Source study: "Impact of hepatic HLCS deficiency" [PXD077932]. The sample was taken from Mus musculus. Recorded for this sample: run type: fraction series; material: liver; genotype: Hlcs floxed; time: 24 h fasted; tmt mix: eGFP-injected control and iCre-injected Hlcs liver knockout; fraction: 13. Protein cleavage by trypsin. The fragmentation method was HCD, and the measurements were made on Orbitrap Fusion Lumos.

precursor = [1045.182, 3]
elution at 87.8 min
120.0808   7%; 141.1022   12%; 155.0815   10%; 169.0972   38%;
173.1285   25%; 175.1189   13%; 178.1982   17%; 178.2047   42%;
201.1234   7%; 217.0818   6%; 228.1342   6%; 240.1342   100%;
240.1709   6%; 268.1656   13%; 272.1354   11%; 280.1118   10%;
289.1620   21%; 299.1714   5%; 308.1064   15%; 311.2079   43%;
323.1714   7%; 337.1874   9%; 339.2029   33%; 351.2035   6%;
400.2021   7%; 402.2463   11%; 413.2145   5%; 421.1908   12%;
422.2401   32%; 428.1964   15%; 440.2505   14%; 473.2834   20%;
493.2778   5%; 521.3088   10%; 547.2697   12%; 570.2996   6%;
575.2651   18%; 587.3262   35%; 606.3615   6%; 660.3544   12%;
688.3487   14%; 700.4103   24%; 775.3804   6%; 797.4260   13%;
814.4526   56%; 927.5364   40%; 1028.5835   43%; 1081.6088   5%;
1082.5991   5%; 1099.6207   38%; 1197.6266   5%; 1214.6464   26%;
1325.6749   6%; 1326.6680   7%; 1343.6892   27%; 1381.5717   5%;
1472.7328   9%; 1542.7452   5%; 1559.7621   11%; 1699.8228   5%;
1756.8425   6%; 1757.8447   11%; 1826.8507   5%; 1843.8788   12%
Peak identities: {"int. PAA": 240.1342, "y7": 814.4526, "y9": 1028.5835, "y8": 927.5364, "y10": 1099.6207, "int. PA": 169.0972, "y5": 587.3262, "int. VPAA": 339.2029, "b5-H2O": 422.2401, "y12": 1343.6892, "y11": 1214.6464, "a2": 173.1285, "y6": 700.4103, "y2": 289.1620, "y4": 473.2834, "int. PGIC[Carbamidomethyl]F": 575.2651, "int. C[Carbamidomethyl]F": 308.1064, "int. PGIC[Carbamidomethyl]": 428.1964, "b5": 440.2505, "int. PGIC[Carbamidomethyl]FL": 688.3487, "int. VPA": 268.1656, "y1": 175.1189, "y7-NH3": 797.4260, "int. IC[Carbamidomethyl]F": 421.1908, "y18-CH4SO": 1843.8788, "int. PA-CO": 141.1022, "y2-NH3": 272.1354, "y14": 1559.7621, "y3": 402.2463, "y17-CH4SO isotope": 1757.8447, "int. C[Carbamidomethyl]F-CO": 280.1118, "int. PG": 155.0815, "b6-H2O": 521.3088, "y13": 1472.7328, "b2": 201.1234, "immonium F": 120.0808, "y12-NH3": 1326.6680, "int. LN": 228.1342, "y5-NH3": 570.2996, "b4-H2O": 351.2035, "y17-CH4SO": 1756.8425, "y12-H2O": 1325.6749, "int. SE": 217.0818, "int. LNA": 299.1714, "y11-NH3": 1197.6266, "int. PAAVPG": 493.2778, "y10-NH3": 1082.5991, "y14-NH3": 1542.7452, "y16-CH4SO": 1699.8228, "y10-H2O": 1081.6088, "int. NLNA": 413.2145}
Top hit: TVPAAVPGIC[Carbamidomethyl]FLSGGM[Oxidation]SEEDATLNLNAINR - 65%; or TVPAAVP[Oxidation]GIC[Carbamidomethyl]FLSGGMSEEDATLNLNAINR - 35%
Same sequence; the site is what is uncertain.
Taxon: Mus musculus
Precursor neutral mass: 3132.524 Da